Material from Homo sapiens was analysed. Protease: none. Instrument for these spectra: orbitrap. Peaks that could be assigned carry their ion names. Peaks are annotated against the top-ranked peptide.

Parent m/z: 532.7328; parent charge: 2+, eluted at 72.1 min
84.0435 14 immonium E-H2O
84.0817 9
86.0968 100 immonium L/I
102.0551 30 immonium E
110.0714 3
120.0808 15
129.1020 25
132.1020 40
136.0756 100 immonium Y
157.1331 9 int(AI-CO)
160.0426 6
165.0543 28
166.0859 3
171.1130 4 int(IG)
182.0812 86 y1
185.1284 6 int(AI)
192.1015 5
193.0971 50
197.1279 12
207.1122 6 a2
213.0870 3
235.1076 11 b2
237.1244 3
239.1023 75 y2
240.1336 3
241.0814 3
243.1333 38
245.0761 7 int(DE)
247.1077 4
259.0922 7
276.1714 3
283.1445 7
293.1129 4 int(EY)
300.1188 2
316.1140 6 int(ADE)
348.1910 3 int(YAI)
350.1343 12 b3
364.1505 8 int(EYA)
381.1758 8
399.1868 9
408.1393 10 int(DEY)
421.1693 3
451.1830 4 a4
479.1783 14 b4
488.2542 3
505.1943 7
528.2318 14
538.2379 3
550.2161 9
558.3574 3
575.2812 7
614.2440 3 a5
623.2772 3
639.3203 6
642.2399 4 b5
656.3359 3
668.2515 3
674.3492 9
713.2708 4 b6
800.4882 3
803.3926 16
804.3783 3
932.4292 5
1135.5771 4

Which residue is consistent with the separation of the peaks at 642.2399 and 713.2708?
Spacing 71.0309 -> alanine (A), residue mass 71.0371.

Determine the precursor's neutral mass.
The value is 1063.451 Da, the product of (m/z − 1.00728) and 2.

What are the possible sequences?
#1 YADEYAIGY [99%]

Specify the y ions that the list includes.
y1 and y2.

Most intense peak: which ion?
m/z 136.0756, ion immonium Y, the immonium ion of tyrosine.